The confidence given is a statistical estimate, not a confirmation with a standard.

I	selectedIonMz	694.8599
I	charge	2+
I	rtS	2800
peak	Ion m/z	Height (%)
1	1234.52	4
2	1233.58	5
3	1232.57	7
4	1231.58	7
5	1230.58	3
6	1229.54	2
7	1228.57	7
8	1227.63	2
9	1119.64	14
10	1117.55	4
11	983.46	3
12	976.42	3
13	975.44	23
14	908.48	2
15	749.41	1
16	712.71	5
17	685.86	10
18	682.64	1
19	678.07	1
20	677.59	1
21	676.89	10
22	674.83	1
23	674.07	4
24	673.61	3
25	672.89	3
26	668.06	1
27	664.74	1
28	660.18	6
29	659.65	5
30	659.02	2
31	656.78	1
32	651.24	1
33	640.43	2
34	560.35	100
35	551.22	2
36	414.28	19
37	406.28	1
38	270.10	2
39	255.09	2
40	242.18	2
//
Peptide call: [TMTpro]-TAYYGDAAPR 90%
Modifications: a TMTpro tag on the N-terminus
Mass error: -0.3 ppm
Share of listed intensity explained: 24%
Bond coverage: 4 of 9
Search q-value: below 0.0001
From protein: FAD-linked oxidoreductase family (KY5_3818, A0A291QBF2)
Position in protein: 497-506
Taxon: Streptomyces formicae
Observed mass: 1387.705 Da
Order not fixed by the main ion series: A2-Y3, Y4-D6, P9-R10
Labelled peaks: 414.28 [y(4)]; 983.46 [y(9)]; 406.28 [b(1) +[TMTpro]-T]; 640.43 [b(3) +AY]; 975.44 [b(6) +YGD]; 1117.55 [b(8) +AA]; 685.86 [prec-H2O²⁺]; 976.42 [b(6) 13C]

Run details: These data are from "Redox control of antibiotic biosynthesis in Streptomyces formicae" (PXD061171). The sample was sourced from Streptomyces formicae. Recorded for this sample: material: whole-cell biomass; medium: SFM agar; time: 5 days growth. Cleavage enzyme: trypsin. Instrument = Orbitrap Eclipse; fragmentation = CID. Expect fragment mass errors of up to 0.5 m/z.